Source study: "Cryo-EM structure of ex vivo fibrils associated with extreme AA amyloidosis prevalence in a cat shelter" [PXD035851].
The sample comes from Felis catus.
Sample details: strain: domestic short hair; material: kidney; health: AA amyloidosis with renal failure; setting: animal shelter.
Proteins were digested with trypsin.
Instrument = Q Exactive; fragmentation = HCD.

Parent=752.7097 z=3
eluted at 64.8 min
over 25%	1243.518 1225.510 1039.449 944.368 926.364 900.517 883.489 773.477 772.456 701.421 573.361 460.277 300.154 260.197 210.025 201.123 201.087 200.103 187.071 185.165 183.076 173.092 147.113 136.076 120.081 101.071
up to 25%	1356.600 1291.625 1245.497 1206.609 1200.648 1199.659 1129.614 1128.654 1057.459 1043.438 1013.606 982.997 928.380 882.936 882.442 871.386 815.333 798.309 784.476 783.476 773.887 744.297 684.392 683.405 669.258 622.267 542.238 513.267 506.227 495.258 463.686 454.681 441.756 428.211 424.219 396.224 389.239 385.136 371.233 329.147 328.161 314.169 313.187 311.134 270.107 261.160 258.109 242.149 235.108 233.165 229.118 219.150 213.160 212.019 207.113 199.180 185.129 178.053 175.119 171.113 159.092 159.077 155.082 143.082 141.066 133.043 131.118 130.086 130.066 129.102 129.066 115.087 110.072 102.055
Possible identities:
1) EASDFHEQIADLQAQIAELK (very strong, 99%)
Modified residues: none | Explained intensity: 69% | Bond coverage: 12 of 19 | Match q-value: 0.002 | Species: Felis catus | Neutral mass: 2255.107 Da | Cleavage: one end was not made by the enzyme | Order not shown by the fragments: E1-A2, S3-Q8, A10-D11
Annotated peaks: imm Q (101.071); a1 (102.055); imm H (110.072); imm F (120.081); y1-H2O (129.102); y1-NH3 (130.086); internal AS-H2O (141.066); y1 (147.113); internal AS (159.077); a2 (173.092); b2-H2O (183.076); internal IA (185.129); internal AD (187.071); internal QA (200.103); b2 (201.087); internal DL-CO (201.123); internal DL (229.118); internal QI (242.149); internal EQ (258.109); y2 (260.197); b3-H2O (270.107); internal IAD (300.154); internal QIA (313.187); internal IAE (314.169); internal QAQ (328.161); y3-H2O (371.233); b4-H2O (385.136); y3 (389.239); internal QIAD (428.211); y8-H2O²⁺ (441.756); y4 (460.277); b8-H2O²⁺ (463.686); internal FHEQ (542.238); y5 (573.361); b11²⁺ (622.267); b6-H2O (669.258); y6-H2O (683.405); y6-NH3 (684.392); y6 (701.421); y7 (772.456); b7-H2O (798.309); y8-NH3 (883.489); y8 (900.517); b8-H2O (926.364); b8 (944.368); y9 (1013.606); b9-H2O (1039.449); b9 (1057.459); y11 (1199.659); b11-H2O (1225.510); b11 (1243.518); b12 (1356.600)